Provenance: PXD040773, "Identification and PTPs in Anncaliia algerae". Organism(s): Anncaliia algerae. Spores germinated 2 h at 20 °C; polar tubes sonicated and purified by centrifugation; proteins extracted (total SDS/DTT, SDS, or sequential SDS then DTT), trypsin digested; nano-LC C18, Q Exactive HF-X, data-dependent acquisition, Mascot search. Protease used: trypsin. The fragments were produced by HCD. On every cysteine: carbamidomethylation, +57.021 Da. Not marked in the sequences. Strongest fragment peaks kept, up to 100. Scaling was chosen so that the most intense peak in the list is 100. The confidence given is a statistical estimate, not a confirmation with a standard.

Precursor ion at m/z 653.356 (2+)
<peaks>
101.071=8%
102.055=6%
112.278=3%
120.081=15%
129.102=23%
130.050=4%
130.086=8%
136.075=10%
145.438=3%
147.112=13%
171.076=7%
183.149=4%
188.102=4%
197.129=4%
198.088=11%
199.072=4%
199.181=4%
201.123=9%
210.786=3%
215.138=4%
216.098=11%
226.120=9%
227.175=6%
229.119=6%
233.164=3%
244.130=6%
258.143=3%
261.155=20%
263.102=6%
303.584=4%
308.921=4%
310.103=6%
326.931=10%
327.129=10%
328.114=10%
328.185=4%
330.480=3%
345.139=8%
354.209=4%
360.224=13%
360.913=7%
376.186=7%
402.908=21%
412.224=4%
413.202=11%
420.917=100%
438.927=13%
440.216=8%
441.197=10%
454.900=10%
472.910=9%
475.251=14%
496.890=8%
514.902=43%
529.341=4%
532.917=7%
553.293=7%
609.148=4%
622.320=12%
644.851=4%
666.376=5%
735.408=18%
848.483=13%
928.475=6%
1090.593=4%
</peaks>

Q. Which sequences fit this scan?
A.
#1 QSEILLFDVNK: near certain

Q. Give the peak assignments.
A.
mz,ion
101.071,a1
102.055,immonium E
120.081,immonium F
129.102,y1-18
130.086,y1-17
147.112,y1
188.102,a2
198.088,b2-18
199.072,b2-17
216.098,b2
244.130,y2-17
261.155,y2
327.129,b3-18
328.114,b3-17
345.139,b3
360.224,y3
376.186,LFD internal
440.216,b4-18
441.197,b4-17
475.251,y4
553.293,b5-18
622.320,y5
644.851,precursor-17^2
666.376,b6-18
735.408,y6
848.483,y7
928.475,b8-18

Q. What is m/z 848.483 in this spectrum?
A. m/z 848.483 is assigned as y7, that is, the last 7 residues (LLFDVNK), charge 1+.

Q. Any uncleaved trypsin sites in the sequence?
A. The peptide contains none.

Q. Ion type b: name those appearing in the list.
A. b2 and b3.

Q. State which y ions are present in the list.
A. y1, y2, y3, y4, y5, y6 and y7.